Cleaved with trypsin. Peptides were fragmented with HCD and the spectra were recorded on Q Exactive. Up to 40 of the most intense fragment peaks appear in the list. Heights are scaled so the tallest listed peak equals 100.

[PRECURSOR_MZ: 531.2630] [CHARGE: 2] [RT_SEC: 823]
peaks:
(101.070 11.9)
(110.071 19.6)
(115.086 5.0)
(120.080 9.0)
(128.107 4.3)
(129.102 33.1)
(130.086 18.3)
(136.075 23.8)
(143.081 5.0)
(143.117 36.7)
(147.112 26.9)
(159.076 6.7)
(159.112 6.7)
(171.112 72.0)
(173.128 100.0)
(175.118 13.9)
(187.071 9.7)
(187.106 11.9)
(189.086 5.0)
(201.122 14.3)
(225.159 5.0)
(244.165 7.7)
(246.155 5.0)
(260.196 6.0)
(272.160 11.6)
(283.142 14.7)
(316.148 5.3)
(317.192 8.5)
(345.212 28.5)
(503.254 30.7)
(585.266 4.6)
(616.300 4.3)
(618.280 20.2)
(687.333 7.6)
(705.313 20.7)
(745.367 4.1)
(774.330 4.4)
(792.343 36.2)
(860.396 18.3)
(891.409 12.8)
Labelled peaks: b2 171.112, a2 143.117, y8 792.343, y5 503.254, y7 705.313, y6 618.280, y1 175.118, y9 891.409, y3 317.192, y2 246.155, y8-H2O 774.330
Potential peptides: {"VAVSSN[Deamidated]GEAAR": "very strong, 99%"}
Elemental formula: C42H72N14O18
Calculated mass: 1060.5149 Da
Intensity explained: 38%
Bonds covered: 8 of 10